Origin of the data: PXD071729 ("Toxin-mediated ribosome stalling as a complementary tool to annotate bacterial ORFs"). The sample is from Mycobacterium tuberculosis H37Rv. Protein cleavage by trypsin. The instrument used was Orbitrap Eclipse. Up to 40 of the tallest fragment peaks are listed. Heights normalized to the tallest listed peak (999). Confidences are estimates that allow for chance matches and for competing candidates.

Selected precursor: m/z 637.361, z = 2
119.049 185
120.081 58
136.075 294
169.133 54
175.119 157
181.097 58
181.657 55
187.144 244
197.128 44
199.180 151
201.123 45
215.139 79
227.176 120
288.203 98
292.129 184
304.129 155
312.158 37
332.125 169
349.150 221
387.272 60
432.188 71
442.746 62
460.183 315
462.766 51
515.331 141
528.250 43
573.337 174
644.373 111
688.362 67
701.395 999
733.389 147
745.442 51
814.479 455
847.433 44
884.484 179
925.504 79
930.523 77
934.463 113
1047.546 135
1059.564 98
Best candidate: ILLSNPAVW[Trp->Kynurenin]EK (35%) or another sequence or form (65%)
Observed mass: 1272.707 Da
Matched peaks:
119.049 185 ?
120.081 58 ?
136.075 294 ?
169.133 54 ?
175.119 157 ?
181.097 58 ?
181.657 55 ?
187.144 244 ?
197.128 44 ?
199.180 151 a2
201.123 45 ?
215.139 79 ?
227.176 120 b2
288.203 98 ?
292.129 184 ?
304.129 155 ?
312.158 37 ?
332.125 169 ?
349.150 221 ?
387.272 60 ?
432.188 71 ?
442.746 62 ?
460.183 315 ?
462.766 51 ?
515.331 141 ?
528.250 43 ?
573.337 174 ?
644.373 111 ?
688.362 67 ?
701.395 999 ?
733.389 147 y6
745.442 51 ?
814.479 455 ?
847.433 44 y7
884.484 179 ?
925.504 79 ?
930.523 77 ?
934.463 113 y8
1047.546 135 y9
1059.564 98 ?